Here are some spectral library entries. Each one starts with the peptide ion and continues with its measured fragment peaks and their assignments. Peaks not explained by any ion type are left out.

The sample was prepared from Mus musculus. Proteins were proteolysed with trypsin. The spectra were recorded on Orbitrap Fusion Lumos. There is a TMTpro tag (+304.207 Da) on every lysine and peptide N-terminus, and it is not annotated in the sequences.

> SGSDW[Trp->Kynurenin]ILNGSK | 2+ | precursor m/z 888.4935
305.213 (29) [intact tag]
392.245 (28) [b1]
449.264 (7) [b2]
451.318 (46) [y1]
536.297 (13) [b3]
538.351 (23) [y2]
595.372 (48) [y3]
651.325 (53) [b4]
692.389 (11) [y4-NH3]
709.415 (50) [y4]
822.499 (100) [y5]
841.399 (82) [b5]
879.487 (14) [precursor-H2O++]
926.486 (25) [a6]
935.583 (15) [y6]
954.482 (74) [b6]
1067.565 (39) [b7]
1125.654 (23) [y7]
1181.609 (22) [b8]
1238.627 (17) [b9]
1240.682 (7) [y8]
1308.638 (7) [b10-NH3]
1325.673 (11) [b10]
How sure: high

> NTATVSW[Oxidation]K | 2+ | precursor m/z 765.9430
305.214 (71) [intact tag]
419.257 (45) [b1]
451.320 (83) [y1]
520.305 (30) [b2]
591.342 (63) [b3]
653.388 (19) [y2]
674.379 (19) [b4-H2O]
692.389 (58) [b4]
722.413 (19) [y3-H2O]
740.427 (100) [y3]
757.436 (23) [precursor-NH3++]
773.452 (20) [b5-H2O]
791.460 (77) [b5]
839.493 (22) [y4]
878.490 (34) [b6]
940.540 (29) [y5]
1112.629 (23) [y7]
How sure: high